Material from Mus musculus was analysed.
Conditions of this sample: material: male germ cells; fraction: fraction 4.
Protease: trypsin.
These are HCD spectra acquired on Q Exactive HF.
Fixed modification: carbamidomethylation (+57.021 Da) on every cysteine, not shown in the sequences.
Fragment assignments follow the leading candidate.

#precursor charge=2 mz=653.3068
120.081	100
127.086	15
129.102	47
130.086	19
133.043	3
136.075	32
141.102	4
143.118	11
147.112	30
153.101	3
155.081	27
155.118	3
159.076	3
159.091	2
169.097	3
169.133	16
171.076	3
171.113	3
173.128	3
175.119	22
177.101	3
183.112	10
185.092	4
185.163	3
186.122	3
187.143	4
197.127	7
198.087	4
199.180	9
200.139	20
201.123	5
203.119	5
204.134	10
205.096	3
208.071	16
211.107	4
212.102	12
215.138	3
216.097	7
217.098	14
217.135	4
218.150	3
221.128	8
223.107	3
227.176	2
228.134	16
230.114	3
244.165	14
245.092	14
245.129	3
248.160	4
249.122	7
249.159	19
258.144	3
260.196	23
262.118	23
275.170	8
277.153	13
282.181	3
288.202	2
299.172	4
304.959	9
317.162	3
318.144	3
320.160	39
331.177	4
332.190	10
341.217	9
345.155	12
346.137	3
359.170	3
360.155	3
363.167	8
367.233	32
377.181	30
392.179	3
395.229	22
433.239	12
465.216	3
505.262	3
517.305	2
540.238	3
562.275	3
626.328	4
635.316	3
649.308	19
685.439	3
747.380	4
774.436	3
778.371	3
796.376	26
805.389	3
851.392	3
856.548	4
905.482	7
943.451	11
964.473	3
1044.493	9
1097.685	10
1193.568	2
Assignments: 147.112 y1, 204.134 y2, 275.170 y3, 332.190 y4, 433.239 y5, 562.275 y6, 649.308 y7, 796.376 y8, 943.451 y9, 1044.493 y10, 262.118 b2, 363.167 b3, 129.102 y1-H2O, 130.086 y1-NH3, 186.122 y2-H2O, 258.144 y3-NH3, 778.371 y8-H2O, 245.092 b2-NH3, 345.155 b3-H2O, 346.137 b3-NH3, 212.102 TGA-H2O internal, 230.114 TGA internal, 120.081 Imm-F
Best hit: FNTFFSETGAGK
Confidence: firm
Not ruled out: n/a
Formula: C60H84N14O19
Precursor error: -3.6 ppm
Intensity explained: 38%
Bond coverage: 10 of 11
Cleavage: one end was not made by the enzyme